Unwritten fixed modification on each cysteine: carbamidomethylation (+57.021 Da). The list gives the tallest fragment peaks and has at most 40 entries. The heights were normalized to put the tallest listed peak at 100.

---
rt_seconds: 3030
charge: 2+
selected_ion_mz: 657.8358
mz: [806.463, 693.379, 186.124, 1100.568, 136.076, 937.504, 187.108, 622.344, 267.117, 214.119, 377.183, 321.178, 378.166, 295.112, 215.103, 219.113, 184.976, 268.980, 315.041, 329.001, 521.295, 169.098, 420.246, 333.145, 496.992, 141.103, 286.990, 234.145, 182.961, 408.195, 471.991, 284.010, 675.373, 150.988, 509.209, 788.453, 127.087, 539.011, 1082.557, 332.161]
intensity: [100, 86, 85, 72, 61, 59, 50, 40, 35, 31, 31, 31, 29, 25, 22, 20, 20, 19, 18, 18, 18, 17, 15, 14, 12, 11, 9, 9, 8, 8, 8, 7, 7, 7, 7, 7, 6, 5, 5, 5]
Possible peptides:
* N[Deamidated]VYMLATTVSSK (prob. 99%)
Modifications: deamidation on N1
Precursor mass error: +2.5 ppm
Explained intensity: 66%
Backbone bonds with an ion: 9 of 11
Protein match: Glucose 1,6-bisphosphate synthase (PGM2L1, Q6PCE3)
Observed mass: 1313.657 Da
Order not shown by the fragments: N1-V2, S11-K12
Explained peaks: 234.145 (y2); 321.178 (y3); 420.246 (y4); 521.295 (y5); 622.344 (y6); 693.379 (y7); 806.463 (y8); 937.504 (y9); 1100.568 (y10); 215.103 (b2); 378.166 (b3); 509.209 (b4); 675.373 (y7-H2O); 788.453 (y8-H2O); 1082.557 (y10-H2O); 187.108 (a2); 267.117 (internal YM-CO); 295.112 (internal YM); 408.195 (internal YML); 136.076 (immonium Y)

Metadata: The material is from Homo sapiens. The protein sample was treated with trypsin for digestion. Fragmented using HCD.